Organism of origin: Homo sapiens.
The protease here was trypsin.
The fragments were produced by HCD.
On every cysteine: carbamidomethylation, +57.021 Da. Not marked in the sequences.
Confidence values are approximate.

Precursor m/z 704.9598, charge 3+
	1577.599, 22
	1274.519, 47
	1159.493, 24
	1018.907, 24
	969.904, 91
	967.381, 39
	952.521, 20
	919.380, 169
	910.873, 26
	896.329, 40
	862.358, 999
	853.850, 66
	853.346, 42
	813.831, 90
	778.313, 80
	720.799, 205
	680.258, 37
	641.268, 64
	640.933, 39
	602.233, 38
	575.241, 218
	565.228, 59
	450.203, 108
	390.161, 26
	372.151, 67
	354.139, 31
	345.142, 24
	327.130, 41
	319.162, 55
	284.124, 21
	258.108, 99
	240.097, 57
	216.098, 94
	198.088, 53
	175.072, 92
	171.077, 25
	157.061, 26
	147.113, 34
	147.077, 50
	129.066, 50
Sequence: SSTNPADSRTEASEDDMGDK (0.99)
PTMs: none
Elemental formula: C80H129N25O40S
Theoretical neutral mass: 2111.8549 Da
Backbone bonds with an ion: 12 of 19
Protein: Receptor expression-enhancing protein 2 (REEP2, Q9BRK0)
Position in protein: 196-215
Neutral mass: 2111.858 Da
Order not shown by the fragments: S8-A12, S13-E14, G18-D19
Annotation: 147.113 -> y1, 319.162 -> y3, 450.203 -> y4, 565.228 -> y5, 680.258 -> y6, 896.329 -> y8, 720.799 -> y13++, 778.313 -> y14++, 813.831 -> y15++, 862.358 -> y16++, 919.380 -> y17++, 969.904 -> y18++, 175.072 -> b2, 390.161 -> b4, 853.346 -> y16-H2O++, 853.850 -> y16-NH3++, 910.873 -> y17-NH3++, 157.061 -> b2-H2O, 258.108 -> b3-H2O, 372.151 -> b4-H2O, 147.077 -> a2, 198.088 -> TN-H2O internal, 216.098 -> TN internal, 284.124 -> PAD internal